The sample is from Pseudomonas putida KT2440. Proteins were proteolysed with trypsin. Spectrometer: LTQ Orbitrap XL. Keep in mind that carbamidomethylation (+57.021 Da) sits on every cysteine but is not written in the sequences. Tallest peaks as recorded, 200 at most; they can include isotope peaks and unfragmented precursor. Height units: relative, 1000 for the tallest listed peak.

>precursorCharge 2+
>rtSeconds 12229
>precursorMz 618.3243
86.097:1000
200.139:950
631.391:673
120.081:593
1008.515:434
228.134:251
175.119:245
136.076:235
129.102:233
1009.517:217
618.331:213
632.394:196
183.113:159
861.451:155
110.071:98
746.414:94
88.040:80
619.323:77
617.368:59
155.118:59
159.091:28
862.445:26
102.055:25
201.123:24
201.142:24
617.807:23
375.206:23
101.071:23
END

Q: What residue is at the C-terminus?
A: R = arginine.

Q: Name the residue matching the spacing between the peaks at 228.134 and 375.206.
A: A residue mass of 147.068, that of phenylalanine (F), matches the observed gap of 147.072.

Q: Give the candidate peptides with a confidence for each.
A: NLFDDPLFVR
Estimated probability: 0.99

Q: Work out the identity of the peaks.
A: 175.12 -> y1 +R, 631.39 -> y5, 746.41 -> y6 +D, 861.45 -> y7 +D, 1008.52 -> y8 +F, 228.13 -> b2 +NL, 375.21 -> b3 +F, 200.14 -> a2, 86.10 -> immonium L/I, 88.04 -> immonium D, 120.08 -> immonium F, 201.14 -> a2 M+1, 632.39 -> y5 M+1, 1009.52 -> y8 M+1